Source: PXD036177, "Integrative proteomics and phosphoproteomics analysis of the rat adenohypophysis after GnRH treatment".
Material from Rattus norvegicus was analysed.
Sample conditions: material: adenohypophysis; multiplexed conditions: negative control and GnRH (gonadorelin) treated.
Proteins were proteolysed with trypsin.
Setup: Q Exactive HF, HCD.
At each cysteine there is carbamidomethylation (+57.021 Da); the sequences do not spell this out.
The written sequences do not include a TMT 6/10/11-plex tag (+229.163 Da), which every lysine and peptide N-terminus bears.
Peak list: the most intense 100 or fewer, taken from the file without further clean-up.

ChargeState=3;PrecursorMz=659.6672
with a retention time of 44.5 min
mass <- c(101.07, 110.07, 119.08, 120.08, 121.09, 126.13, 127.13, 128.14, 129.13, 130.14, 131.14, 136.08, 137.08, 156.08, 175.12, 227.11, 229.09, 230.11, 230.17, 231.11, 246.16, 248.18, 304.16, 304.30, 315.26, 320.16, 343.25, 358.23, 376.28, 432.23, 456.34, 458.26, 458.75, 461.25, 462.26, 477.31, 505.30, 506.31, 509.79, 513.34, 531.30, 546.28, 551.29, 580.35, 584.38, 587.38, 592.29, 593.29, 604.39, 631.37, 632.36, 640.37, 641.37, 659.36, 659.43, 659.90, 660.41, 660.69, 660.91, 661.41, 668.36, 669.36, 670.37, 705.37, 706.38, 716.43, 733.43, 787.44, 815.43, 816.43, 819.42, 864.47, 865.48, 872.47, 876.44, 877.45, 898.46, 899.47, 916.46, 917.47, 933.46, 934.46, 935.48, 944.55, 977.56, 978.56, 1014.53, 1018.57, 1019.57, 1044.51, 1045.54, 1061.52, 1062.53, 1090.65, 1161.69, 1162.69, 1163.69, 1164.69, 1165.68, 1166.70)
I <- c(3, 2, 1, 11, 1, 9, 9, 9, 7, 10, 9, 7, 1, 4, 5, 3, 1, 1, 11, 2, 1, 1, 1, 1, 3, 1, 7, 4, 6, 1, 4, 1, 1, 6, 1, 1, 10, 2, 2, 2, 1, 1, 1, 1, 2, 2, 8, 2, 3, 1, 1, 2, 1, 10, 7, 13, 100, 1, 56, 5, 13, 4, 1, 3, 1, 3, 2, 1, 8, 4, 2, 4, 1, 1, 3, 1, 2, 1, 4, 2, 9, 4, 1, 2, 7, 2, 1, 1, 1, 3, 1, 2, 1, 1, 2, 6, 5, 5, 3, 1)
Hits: {"QFYFTQGGNLMSQAR": "99%"}
Mods: only the fixed ones
Elemental formula: C85[13C]4H134N23[15N]O25S
Mass error: +1.0 ppm
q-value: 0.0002
Source protein: Adaptor protein, phosphotyrosine interacting with PH domain and leucine zipper 1 (Appl1, A0ABK0M7T7)
Location: 300-314
Species: Rattus norvegicus
Residues whose order the peaks leave open: S12-Q13
Matched peaks: y1 = 175.12, y2 = 246.16, y4 = 461.25, y5 = 592.29, y6 = 705.37, y7 = 819.42, y8 = 876.44, y9 = 933.46, y10 = 1061.52, b1 = 358.23, b2 = 505.30, b3 = 668.36, b4 = 815.43, b5-H2O = 898.46, a2 = 477.31, a3 = 640.37, a4 = 787.44, GGN internal = 229.09, TQ internal = 230.11, Q immonium = 101.07, F immonium = 120.08, Y immonium = 136.08, cleaved tag = 230.17, reporter ion = 126.13, reporter ion = 127.13, reporter ion = 128.14, reporter ion = 129.13, reporter ion = 130.14, reporter ion = 131.14, F immonium 13C = 121.09, Y immonium 13C = 137.08, b2 13C = 506.31, y5 13C = 593.29, a3 13C = 641.37, b3 13C = 669.36, b3 13C2 = 670.37, y6 13C = 706.38, b4 13C = 816.43, y8 13C = 877.45, b5-H2O 13C = 899.47, y9 13C = 934.46, y10 13C = 1062.53